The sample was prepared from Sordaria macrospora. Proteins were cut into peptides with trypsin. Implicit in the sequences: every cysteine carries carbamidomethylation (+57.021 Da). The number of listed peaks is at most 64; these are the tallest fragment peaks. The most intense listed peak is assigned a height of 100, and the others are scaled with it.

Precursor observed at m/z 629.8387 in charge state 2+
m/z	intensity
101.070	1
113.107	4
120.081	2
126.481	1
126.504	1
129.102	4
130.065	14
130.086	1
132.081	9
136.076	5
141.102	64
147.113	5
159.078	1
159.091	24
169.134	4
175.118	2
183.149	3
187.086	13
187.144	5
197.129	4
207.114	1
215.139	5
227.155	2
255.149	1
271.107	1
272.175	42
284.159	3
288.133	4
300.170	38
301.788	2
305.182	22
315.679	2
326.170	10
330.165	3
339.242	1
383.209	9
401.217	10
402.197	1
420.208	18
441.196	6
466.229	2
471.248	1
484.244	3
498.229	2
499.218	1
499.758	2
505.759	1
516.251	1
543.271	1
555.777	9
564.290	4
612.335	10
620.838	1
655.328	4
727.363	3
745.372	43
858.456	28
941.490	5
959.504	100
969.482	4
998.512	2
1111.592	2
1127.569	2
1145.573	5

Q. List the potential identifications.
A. IWTIDPIDGTK (firm, 99%)

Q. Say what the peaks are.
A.
129.102  y1-H2O
130.086  y1-NH3
147.113  y1
159.078  internal GT
159.091  immonium W
187.144  internal TI-CO
197.129  internal TI-H2O
215.139  internal TI
272.175  a2
288.133  internal WT
300.170  b2
305.182  y3
315.679  y6^2
326.170  internal IDP
330.165  internal TID
383.209  b3-H2O
401.217  b3
402.197  y4-H2O
420.208  y4
441.196  internal DPID
471.248  y9-H2O^2
564.290  y10-H2O^2
612.335  y6-H2O
727.363  y7-H2O
745.372  y7
858.456  y8
941.490  y9-H2O
959.504  y9
1127.569  y10-H2O
1145.573  y10